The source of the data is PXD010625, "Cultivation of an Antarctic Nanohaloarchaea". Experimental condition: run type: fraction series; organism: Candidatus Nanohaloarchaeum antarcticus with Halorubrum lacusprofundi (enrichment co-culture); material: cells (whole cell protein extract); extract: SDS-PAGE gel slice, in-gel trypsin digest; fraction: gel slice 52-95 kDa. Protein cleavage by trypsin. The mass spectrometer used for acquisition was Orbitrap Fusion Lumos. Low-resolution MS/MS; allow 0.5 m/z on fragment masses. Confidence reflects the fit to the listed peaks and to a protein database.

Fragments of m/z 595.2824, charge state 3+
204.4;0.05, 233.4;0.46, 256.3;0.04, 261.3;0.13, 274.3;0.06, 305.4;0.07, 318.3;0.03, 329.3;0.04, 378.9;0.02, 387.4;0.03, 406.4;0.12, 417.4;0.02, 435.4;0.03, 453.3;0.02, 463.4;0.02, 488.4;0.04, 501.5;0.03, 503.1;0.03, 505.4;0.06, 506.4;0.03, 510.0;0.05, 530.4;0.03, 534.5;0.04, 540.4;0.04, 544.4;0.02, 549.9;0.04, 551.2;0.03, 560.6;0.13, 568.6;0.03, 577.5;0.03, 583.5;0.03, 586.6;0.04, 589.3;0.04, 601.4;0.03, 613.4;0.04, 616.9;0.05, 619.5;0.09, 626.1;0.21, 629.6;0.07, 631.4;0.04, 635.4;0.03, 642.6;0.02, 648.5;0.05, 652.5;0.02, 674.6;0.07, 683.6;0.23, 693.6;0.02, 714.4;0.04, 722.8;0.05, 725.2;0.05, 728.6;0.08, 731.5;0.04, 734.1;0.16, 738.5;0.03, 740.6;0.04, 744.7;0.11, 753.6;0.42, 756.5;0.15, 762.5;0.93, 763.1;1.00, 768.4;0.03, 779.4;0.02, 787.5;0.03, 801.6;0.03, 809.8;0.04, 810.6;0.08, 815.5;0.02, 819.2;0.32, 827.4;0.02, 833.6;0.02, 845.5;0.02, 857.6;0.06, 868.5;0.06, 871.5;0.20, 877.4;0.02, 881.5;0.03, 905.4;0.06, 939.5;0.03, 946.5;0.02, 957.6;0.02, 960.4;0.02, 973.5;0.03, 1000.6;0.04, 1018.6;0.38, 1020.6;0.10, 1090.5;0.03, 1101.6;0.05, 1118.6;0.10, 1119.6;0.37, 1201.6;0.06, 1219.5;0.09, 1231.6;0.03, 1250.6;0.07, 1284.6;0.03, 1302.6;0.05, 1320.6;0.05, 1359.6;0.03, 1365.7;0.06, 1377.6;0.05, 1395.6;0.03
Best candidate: FLGTDMTFDHNVTTGK, confident, 99%
Mods: none
Formula: C78H118N20O26S
Mass error: +0.4 ppm
Explained intensity: 54%
Backbone bonds with an ion: 13 of 15
Measured neutral mass: 1782.825 Da
Peak labels: y3 305.4, y4 406.4, y5 505.4, y6 619.5, y7 756.5, y8 871.5, y9 1018.6, y9^2 510.0, y10 1119.6, y10^2 560.6, y11 1250.6, y11^2 626.1, y12 1365.7, y12^2 683.6, y13^2 734.1, y14^2 762.5, y15^2 819.2, b2 261.3, b3 318.3, y6-H2O 601.4, y14-H2O^2 753.6, a2 233.4, b15-H2O^2 or y15-NH3^2 810.6